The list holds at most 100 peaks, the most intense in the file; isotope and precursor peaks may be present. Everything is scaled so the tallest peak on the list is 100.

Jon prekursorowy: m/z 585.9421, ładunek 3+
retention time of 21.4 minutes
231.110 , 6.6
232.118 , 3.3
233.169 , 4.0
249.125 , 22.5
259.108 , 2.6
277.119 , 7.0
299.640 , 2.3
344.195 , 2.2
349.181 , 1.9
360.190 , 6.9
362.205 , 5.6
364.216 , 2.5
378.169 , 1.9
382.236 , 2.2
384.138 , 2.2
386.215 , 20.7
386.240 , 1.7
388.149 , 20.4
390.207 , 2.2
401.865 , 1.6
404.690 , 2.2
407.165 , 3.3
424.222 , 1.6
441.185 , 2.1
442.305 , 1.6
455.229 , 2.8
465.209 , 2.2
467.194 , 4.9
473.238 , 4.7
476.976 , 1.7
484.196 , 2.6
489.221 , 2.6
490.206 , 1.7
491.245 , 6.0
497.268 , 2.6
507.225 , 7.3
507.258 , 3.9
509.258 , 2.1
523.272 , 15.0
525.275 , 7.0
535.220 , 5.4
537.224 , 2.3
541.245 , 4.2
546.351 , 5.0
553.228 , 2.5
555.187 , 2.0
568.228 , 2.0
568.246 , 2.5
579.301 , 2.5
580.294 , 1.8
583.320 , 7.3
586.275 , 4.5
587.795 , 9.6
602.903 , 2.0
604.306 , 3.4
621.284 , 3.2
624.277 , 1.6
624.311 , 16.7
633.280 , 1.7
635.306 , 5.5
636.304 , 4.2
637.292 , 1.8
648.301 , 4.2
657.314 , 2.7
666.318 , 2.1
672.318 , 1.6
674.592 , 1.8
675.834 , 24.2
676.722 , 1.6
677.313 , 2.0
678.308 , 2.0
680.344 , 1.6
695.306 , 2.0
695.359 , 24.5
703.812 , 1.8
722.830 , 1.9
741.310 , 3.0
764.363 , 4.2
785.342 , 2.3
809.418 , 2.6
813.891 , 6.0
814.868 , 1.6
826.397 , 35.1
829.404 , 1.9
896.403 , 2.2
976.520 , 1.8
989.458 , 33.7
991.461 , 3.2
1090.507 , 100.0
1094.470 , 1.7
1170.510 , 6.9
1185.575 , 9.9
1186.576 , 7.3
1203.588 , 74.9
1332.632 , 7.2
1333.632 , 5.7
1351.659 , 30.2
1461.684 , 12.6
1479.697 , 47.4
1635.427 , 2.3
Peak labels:
y3: 386.215
y4: 523.272
y5: 624.311
y6: 695.359
y7: 826.397
y8: 989.458
y9: 1090.507
y10: 1203.588
y11++: 675.834
y12: 1479.697
y13++: 813.891
b2: 277.119
b4: 553.228
b5: 666.318
y10-H2O: 1185.575
y11-H2O: 1332.632
y12-H2O: 1461.684
b2-H2O: 259.108
b3-H2O: 388.149
b4-H2O: 535.220
b5-H2O: 648.301
a2: 249.125
a3: 378.169
internal-FLT-H2O: 344.195
internal-FLT: 362.205
internal-TYMA: 467.194
y10-H2O 13C: 1186.576
y11-H2O 13C: 1333.632
Sequence: EFEFLTYMATHPNR (0.99)
Modified residues: none | Elemental formula: C80H114N20O23S | Share of listed intensity explained: 68% | Cleavages seen: 11 of 13 | Protein match: Two component transcriptional regulator, winged helix family (Amuc_1728, B2UMJ0) | Residues the ladder does not order: P12-R14

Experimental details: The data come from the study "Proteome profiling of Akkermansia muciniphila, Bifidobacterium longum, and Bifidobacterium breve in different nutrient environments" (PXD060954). The sample analysed here came from Akkermansia muciniphila ATCC BAA-835. Conditions of this sample: strain: ATCC BAA-835; treatment: monoculture; medium: BHI base medium; material: cell pellet; time: 24 h. The digestion used trypsin. The instrument was timsTOF Pro.